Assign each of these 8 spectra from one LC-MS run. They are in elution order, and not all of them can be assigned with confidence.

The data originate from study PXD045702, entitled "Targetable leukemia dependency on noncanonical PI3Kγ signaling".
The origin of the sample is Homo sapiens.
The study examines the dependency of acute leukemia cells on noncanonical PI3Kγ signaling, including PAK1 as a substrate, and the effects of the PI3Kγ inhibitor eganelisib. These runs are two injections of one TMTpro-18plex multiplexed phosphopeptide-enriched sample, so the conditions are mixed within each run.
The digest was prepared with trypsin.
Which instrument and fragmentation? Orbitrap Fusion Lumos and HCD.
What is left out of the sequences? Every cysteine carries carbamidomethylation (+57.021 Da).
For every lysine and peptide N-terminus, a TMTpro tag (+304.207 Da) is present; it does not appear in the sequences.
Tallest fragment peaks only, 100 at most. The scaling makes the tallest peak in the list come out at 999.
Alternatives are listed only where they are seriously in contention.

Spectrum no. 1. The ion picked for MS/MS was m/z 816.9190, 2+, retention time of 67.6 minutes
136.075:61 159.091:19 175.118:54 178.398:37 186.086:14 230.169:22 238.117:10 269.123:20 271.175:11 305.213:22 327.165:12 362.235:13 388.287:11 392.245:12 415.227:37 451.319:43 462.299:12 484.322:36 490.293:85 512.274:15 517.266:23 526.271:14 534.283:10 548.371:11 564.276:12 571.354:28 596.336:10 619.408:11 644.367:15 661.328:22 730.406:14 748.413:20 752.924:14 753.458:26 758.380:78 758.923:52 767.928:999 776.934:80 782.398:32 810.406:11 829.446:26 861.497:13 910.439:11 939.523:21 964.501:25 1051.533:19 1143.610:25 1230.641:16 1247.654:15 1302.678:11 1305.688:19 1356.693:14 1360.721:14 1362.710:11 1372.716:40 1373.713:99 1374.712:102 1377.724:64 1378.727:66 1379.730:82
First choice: SGFGEIS(ph)SPVIR (95%); or SGFGEISS(ph)PVIR (5%)
Chemical formula: C63[13C]7H115N16[15N]2O24P
Monoisotopic mass: 1631.8245 Da
Error: -0.6 ppm
Bonds covered: 6 of 11
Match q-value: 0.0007
Protein match: Nuclear pore complex protein Nup107 (NUP107, P57740)
Position in protein: 4-15
Measured neutral mass: 1631.823 Da
Order not shown by the fragments: G2-F3, G4-E5, I6-S7, P9-I11
Assigned peaks, assuming the first:
175.118	y1
271.175	y2-NH3
305.213	intact tag
392.245	b1
484.322	y4
571.354	y5
596.336	b3
753.458	y7-H3PO4
767.928	parent-H3PO4^2
782.398	b5
939.523	y9-H3PO4
964.501	b7-H3PO4
1051.533	b8-H3PO4
1143.610	y11-H3PO4
1247.654	b10-H3PO4

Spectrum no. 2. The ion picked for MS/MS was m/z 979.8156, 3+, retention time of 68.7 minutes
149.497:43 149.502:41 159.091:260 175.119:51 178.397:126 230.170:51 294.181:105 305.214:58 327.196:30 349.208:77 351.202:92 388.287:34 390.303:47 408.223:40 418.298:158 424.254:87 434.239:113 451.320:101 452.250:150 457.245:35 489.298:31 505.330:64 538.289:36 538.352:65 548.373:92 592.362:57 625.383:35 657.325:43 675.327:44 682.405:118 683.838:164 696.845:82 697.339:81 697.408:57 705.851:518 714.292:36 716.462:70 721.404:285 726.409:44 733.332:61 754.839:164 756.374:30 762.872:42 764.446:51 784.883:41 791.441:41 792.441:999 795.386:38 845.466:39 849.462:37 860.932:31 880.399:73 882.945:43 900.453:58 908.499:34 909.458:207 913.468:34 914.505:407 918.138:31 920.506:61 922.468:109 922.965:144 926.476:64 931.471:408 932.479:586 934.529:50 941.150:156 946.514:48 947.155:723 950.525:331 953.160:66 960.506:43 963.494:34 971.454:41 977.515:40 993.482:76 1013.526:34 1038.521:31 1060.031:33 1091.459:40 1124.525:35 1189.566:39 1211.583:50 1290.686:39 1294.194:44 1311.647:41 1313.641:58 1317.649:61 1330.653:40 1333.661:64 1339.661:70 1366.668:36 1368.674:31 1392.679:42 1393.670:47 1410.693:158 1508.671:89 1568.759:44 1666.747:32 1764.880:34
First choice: ISSEAWPPVGTPPSSESEPVRTS(ph)R (65%); or ISSEAWPPVGTPPSSESEPVRT(ph)SR (35%)
Protein match: Hematopoietic lineage cell-specific protein (HCLS1, P14317)
Position in protein: 298-321
Measured neutral mass: 2936.425 Da
Assigned peaks, assuming the first:
159.091	imm(W)
175.119	y1
294.181	int PPV
305.214	intact tag
349.208	y6-H3PO4^2
351.202	int PPVG
390.303	a1
418.298	b1
452.250	int PPVGT
457.245	y8-H3PO4^2
505.330	b2
592.362	b3
657.325	y12-H3PO4^2
697.408	y6-H3PO4
705.851	y13-H3PO4^2
721.404	b4
754.839	y13^2
756.374	y14-H3PO4^2
764.446	a5
784.883	y15-H3PO4^2
792.441	b5
795.386	y6
882.945	y17-H3PO4^2
931.471	y18-H3PO4^2
947.155	parent-H3PO4^3
960.506	b6-H2O
971.454	y18-H2O^2
1060.031	y20-H3PO4^2
1211.583	y23-H3PO4^2
1313.641	y12-H3PO4
1410.693	y13-H3PO4
1508.671	y13
1568.759	y15-H3PO4
1666.747	y15
1764.880	y17-H3PO4

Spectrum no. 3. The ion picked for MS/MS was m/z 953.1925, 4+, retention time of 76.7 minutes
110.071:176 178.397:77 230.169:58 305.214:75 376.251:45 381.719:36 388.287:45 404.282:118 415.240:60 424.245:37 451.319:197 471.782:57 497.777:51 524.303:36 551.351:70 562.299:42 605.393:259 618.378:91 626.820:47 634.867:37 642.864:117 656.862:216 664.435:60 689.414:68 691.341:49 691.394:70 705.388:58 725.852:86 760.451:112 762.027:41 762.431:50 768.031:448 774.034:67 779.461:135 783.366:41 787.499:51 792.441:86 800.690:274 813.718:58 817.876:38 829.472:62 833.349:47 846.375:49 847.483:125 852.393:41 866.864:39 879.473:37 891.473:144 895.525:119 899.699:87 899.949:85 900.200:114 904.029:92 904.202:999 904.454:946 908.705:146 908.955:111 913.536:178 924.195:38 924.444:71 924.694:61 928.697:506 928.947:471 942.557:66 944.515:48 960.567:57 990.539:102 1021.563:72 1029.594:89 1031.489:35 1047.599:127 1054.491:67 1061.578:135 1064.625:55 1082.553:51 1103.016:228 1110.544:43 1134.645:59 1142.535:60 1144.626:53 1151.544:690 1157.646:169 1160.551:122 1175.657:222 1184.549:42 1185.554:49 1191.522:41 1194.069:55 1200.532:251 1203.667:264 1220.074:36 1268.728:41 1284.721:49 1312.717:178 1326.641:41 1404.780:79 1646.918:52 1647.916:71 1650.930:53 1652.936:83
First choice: ALEAASLSQHPPSLCIS(ph)DS(ph)EEEEEERK (90%); or ALEAASLSQHPPS(ph)LCISDS(ph)EEEEEERK (5%)
Chemical formula: C141[13C]14H253N37[15N]4O63P2S
Monoisotopic mass: 3808.7401 Da
Error: +0.2 ppm
Bonds covered: 16 of 26
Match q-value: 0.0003
Protein match: Ribosomal RNA-processing protein 8 (RRP8, O43159)
Position in protein: 46-72
Measured neutral mass: 3808.741 Da
Order not shown by the fragments: L2-E3, P12-I16, S17-S19, E23-R26
Assigned peaks, assuming the first:
110.071	imm(H)
305.214	intact tag
376.251	b1
451.319	y1
497.777	y5^2
562.299	y6^2
618.378	b3
626.820	y7^2
656.862	b10^2
689.414	b4
691.341	y8^2
705.388	b11^2
725.852	y9-H3PO4^2
760.451	b5
783.366	y10-H3PO4^2
829.472	b6-H2O
833.349	y17^3
847.483	b6
866.864	y11-H3PO4^2
928.697	parent-H3PO4^4
928.947	parent-H3PO4^4 13C
942.557	b7-H2O
960.567	b7
990.539	b16^2
1029.594	b8-H2O
1047.599	b8
1082.553	b18-H3PO4^2
1157.646	b9-H2O
1175.657	b9
1200.532	y17-H3PO4^2
1284.721	a10
1312.717	b10

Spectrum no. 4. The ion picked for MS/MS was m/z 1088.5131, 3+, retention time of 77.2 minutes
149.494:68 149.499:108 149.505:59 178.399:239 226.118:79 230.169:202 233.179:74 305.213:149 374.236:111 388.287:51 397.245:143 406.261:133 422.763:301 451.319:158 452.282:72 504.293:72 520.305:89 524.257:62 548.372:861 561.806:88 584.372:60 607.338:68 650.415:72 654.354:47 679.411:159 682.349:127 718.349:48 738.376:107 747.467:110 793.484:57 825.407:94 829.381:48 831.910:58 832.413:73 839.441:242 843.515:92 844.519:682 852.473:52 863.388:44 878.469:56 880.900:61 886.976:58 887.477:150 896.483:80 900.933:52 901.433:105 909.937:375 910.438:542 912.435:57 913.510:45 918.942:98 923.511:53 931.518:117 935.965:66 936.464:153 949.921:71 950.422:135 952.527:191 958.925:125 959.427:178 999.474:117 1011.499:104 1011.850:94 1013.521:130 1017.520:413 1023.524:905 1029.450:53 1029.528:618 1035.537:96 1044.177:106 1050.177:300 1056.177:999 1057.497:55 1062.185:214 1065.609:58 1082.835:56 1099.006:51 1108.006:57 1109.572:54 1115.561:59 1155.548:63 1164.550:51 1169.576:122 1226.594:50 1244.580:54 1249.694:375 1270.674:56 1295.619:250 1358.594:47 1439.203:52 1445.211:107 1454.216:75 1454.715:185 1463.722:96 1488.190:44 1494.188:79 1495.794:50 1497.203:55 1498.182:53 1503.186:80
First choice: TNSMSSSGLGS(ph)PNRSS(ph)PSIICMPK (90%); or TNSMSSSGLGS(ph)PNRS(ph)SPSIICMPK (10%)
Chemical formula: C116[13C]14H223N33[15N]4O49P2S3
Monoisotopic mass: 3262.5084 Da
Error: +2.8 ppm
Bonds covered: 18 of 23
Protein match: CCR4-NOT transcription complex subunit 2 (CNOT2, Q9NZN8)
Position in protein: 155-178
Measured neutral mass: 3262.517 Da
Order not shown by the fragments: G8-L9, P12-R14, S15-S16, P17-S18
Assigned peaks, assuming the first:
305.213	intact tag
406.261	b1
451.319	y1
520.305	b2
548.372	y2
607.338	b3
679.411	y3
738.376	b4
825.407	b5
831.910	b14-H3PO4^2
832.413	b14-H3PO4^2 13C
839.441	y4
880.900	b14^2
886.976	y13-H3PO4^2
912.435	b6
935.965	y13^2
952.527	y5
958.925	b16-H3PO4^2
959.427	b16-H3PO4^2 13C
999.474	b7
1065.609	y6
1082.835	parent-NH3^3
1169.576	b9
1226.594	b10
1249.694	y8
1295.619	b11-H3PO4

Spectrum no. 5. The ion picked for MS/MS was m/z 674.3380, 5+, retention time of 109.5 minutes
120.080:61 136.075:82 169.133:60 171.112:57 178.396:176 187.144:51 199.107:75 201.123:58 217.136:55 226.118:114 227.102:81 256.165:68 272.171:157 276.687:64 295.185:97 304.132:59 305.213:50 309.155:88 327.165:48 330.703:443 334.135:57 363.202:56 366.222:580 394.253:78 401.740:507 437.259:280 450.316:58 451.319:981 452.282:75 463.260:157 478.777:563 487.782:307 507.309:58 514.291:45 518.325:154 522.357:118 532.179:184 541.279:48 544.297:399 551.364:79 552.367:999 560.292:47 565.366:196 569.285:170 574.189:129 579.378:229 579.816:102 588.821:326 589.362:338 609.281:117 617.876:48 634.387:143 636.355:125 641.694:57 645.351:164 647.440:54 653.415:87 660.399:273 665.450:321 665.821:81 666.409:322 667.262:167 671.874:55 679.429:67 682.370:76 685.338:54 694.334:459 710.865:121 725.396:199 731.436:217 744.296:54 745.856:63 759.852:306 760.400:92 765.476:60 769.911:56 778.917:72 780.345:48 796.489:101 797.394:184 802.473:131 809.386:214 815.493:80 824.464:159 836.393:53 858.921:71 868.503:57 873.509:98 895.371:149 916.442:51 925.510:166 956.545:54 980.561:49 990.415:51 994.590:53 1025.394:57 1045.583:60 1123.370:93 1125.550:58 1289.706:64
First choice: AAAAAAAAT(ph)MALAAPSSPTPES(ph)PTMLTK (75%); or AAAAAAAAT(ph)MALAAPSS(ph)PTPESPTMLTK (5%)
Protein match: Inner centromere protein (INCENP, Q9NQS7)
Position in protein: 127-154
Measured neutral mass: 3366.654 Da
Assigned peaks, assuming the first:
256.165	int ALA
276.687	y2^2
305.213	intact tag
327.165	int AAPS
451.319	y1
518.325	b3
552.367	y2
589.362	b4
645.351	y9-H3PO4^2
647.440	y3-H2O
660.399	b5
665.450	y3
685.338	y9-H2O^2
731.436	b6
796.489	y4
802.473	b7
873.509	b8
956.545	b9-H3PO4
994.590	y6
1289.706	y9-H3PO4

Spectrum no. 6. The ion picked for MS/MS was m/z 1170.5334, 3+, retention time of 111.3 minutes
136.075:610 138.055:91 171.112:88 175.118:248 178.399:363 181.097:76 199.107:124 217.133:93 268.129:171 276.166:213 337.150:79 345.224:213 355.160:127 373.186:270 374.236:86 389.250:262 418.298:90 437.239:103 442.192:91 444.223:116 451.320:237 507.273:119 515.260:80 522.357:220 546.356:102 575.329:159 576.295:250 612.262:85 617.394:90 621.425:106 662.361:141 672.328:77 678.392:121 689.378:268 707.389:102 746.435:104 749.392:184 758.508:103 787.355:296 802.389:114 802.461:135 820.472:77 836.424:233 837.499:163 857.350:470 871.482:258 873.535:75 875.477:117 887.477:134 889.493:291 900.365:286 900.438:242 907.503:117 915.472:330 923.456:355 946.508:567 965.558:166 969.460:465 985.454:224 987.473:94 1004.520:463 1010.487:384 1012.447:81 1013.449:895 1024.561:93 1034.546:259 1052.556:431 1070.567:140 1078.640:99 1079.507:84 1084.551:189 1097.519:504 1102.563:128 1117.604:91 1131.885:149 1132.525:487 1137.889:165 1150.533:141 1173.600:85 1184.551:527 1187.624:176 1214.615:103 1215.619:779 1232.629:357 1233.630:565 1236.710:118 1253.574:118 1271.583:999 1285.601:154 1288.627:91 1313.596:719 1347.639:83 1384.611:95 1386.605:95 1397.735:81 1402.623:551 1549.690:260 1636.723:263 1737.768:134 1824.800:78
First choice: SS(ph)LDLSYYPTSSSTSFMSSSSSSSSWLTR (60%); or S(ph)SLDLSYYPTSSSTSFMSSSSSSSSWLTR (30%)
Protein match: Emerin (EMD, P50402)
Position in protein: 175-203
Measured neutral mass: 3508.578 Da
Assigned peaks, assuming the first:
136.075	imm(Y)
171.112	int PT-CO
175.118	y1
181.097	int PT-H2O
199.107	int PT
276.166	y2
389.250	y3
575.329	y4
662.361	y5
672.328	b3
689.378	b4-H3PO4
749.392	y6
787.355	b4
802.461	b5-H3PO4
836.424	y7
889.493	b6-H3PO4
900.438	b5
923.456	y8
969.460	b6-H2O
987.473	b6
1010.487	y9
1052.556	b7-H3PO4
1079.507	y10-H2O
1097.519	y10
1132.525	b7-H2O
1150.533	b7
1184.551	y11
1215.619	b8-H3PO4
1253.574	y12-H2O
1271.583	y12
1285.601	a8
1313.596	b8
1384.611	y13-H2O
1402.623	y13
1549.690	y14
1636.723	y15
1737.768	y16
1824.800	y17

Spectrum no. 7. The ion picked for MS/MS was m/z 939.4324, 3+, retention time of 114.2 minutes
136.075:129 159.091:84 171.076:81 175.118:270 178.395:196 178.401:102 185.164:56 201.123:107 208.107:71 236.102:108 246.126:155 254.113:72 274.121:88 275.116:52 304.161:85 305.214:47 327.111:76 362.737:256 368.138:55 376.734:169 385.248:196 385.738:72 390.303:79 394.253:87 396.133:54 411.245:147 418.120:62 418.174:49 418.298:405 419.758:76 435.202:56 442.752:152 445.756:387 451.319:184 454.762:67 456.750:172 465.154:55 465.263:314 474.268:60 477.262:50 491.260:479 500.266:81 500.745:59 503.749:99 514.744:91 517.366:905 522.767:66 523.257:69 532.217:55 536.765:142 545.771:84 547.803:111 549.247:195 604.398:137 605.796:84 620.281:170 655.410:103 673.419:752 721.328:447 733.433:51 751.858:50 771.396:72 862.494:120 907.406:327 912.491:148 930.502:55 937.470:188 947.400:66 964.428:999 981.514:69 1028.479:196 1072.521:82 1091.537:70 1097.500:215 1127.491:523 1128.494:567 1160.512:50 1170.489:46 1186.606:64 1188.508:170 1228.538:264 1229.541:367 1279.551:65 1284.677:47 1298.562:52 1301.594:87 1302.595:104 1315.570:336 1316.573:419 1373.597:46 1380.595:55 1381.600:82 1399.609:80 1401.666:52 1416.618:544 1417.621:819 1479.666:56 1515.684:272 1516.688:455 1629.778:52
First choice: LVSS(ph)PCCIVTSTYGWTANMER (98%)
Chemical formula: C111[13C]7H188N29[15N]2O40PS3
Monoisotopic mass: 2815.2705 Da
Error: +1.7 ppm
Bonds covered: 19 of 20
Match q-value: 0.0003
Protein match: Heat shock protein HSP 90-beta (HSP90AB1, P08238)
Position in protein: 584-604
Measured neutral mass: 2815.275 Da
Order not shown by the fragments: P5-C6
Assigned peaks:
136.075	imm(Y)
159.091	imm(W)
175.118	y1
201.123	int VT
246.126	int CI-CO
274.121	int CI
304.161	y2
305.214	intact tag
390.303	a1
418.120	int PCC
418.174	y3-NH3
418.298	b1
435.202	y3
517.366	b2
532.217	y4-NH3
549.247	y4
604.398	b3
620.281	y5
673.419	b4-H3PO4
721.328	y6
771.396	b4
907.406	y7
930.502	b6-H3PO4
947.400	y8-NH3
964.428	y8
1028.479	b6
1127.491	y9
1128.494	y9 13C
1160.512	a7
1170.489	b7-H2O
1188.508	b7
1228.538	y10
1229.541	y10 13C
1301.594	b8
1302.595	b8 13C
1315.570	y11
1316.573	y11 13C
1416.618	y12
1417.621	y12 13C
1515.684	y13
1516.688	y13 13C

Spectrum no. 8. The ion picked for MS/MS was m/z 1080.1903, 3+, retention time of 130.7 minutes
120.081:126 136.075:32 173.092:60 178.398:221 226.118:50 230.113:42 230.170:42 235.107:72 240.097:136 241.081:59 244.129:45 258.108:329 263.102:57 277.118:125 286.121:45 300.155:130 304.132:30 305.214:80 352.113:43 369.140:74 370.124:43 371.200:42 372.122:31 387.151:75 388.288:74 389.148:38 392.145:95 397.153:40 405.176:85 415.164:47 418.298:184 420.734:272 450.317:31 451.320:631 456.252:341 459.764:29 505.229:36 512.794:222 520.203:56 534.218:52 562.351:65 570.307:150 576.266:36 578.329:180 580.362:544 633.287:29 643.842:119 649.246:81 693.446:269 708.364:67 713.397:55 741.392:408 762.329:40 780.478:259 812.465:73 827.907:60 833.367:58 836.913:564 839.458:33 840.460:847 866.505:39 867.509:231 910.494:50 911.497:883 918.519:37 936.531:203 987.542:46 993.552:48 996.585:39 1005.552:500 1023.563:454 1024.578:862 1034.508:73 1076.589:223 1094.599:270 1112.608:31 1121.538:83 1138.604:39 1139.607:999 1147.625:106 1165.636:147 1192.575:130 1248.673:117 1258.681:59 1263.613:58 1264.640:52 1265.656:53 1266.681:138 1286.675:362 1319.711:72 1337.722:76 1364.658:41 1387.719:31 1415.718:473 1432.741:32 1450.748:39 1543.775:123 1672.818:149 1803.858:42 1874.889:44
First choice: LCYVALDFEQEMATAASS(ph)SSLEK (98%)
Chemical formula: C125[13C]14H223N28[15N]4O49PS2
Monoisotopic mass: 3237.5472 Da
Error: +0.6 ppm
Bonds covered: 22 of 22
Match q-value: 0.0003
Measured neutral mass: 3237.549 Da
Order not shown by the fragments: none
Assigned peaks:
120.081	imm(F)
136.075	imm(Y)
173.092	int AT
226.118	int ATA-H2O
230.113	int AAS
235.107	int DF-CO
240.097	int EQ-H2O
244.129	int ATA
258.108	int EQ
263.102	int DF
277.118	int FE
286.121	int MAT-H2O
300.155	int ALD
304.132	int MAT
305.214	intact tag
369.140	int EQE-H2O
387.151	int EQE
389.148	int QEM
392.145	int DFE
405.176	int FEQ
418.298	b1
451.320	y1
505.229	int LDFE
520.203	int DFEQ
534.218	int FEQE
562.351	y2-H2O
578.329	b2
580.362	y2
693.446	y3
713.397	a3
741.392	b3
780.478	y4
812.465	a4
840.460	b4
867.509	y5
911.497	b5
936.531	y6-H3PO4
996.585	a6
1023.563	y7-H3PO4
1024.578	b6
1034.508	y6
1094.599	y8-H3PO4
1121.538	y7
1139.607	b7
1165.636	y9-H3PO4
1192.575	y8
1258.681	a8
1263.613	y9
1266.681	y10-H3PO4
1286.675	b8
1337.722	y11-H3PO4
1364.658	y10
1387.719	a9
1415.718	b9
1543.775	b10
1672.818	b11
1803.858	b12
1874.889	b13